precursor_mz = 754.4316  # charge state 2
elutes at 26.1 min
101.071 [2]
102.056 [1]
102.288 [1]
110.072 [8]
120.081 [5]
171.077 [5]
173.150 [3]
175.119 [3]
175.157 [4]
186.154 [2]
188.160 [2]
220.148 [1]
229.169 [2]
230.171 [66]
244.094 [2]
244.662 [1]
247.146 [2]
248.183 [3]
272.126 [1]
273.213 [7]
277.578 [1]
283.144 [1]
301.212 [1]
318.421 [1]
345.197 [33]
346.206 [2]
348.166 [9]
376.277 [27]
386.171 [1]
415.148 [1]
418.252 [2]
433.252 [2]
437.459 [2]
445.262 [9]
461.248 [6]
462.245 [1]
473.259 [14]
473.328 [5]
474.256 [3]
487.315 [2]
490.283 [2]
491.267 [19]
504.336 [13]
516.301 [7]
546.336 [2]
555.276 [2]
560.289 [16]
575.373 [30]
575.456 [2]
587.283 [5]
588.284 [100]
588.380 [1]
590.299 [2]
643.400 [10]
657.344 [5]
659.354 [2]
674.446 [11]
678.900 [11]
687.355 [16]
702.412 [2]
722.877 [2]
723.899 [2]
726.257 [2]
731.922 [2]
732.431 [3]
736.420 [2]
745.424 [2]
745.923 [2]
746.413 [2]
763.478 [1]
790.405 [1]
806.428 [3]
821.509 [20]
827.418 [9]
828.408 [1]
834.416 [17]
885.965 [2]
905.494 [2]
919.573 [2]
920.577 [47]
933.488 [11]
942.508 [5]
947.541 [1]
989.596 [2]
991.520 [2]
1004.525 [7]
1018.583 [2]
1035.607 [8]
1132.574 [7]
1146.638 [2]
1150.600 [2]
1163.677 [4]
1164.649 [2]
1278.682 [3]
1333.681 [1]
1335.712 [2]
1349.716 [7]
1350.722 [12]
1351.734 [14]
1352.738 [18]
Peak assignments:
  376.277 y(1) +K[+229.1629]
  504.336 y(2) +Q
  575.373 y(3) +A
  674.446 y(4) +V
  821.509 y(5) +F
  920.577 y(6) +V
  1035.607 y(7) +N[+0.9840]
  1163.677 y(8) +Q
  345.197 b(1) +[+229.1629]-D
  473.259 b(2) +Q
  588.284 b(3) +N[+0.9840]
  687.355 b(4) +V
  834.416 b(5) +F
  933.488 b(6) +V
  1004.525 b(7) +A
  1132.574 b(8) +Q
  487.315 y(2)-NH3
  1018.583 y(7)-NH3
  1146.638 y(8)-NH3
  445.262 a(2)
  560.289 a(3)
  659.354 a(4)
  806.428 a(5)
  905.494 a(6)
  745.424 precursor-H2O++
  745.923 precursor-NH3++
  244.094 internal QN[+0.9840]
  247.146 internal VF
  101.071 immonium Q
  120.081 immonium F
  230.171 tag ion
Best hit: [+229.1629]-DQN[+0.9840]VFVAQK[+229.1629], high
PTMs: a TMT 6/10/11-plex tag on the N-terminus, deamidation on N3 and a TMT 6/10/11-plex tag on K9
Explained intensity: 65%
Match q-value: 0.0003
Taxon: Homo sapiens
Observed mass: 1506.849 Da
Order not fixed by the main ion series: none

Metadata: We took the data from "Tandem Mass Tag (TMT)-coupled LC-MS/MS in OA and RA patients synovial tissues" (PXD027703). The sample was prepared from Homo sapiens. Recorded for this sample: run type: fraction series; material: synovial tissue; mixed groups: rheumatoid arthritis pools and osteoarthritis pools; extract: high pH reversed-phase peptide fraction. enzyme=trypsin. Instrument: Q Exactive (fragmentation by HCD).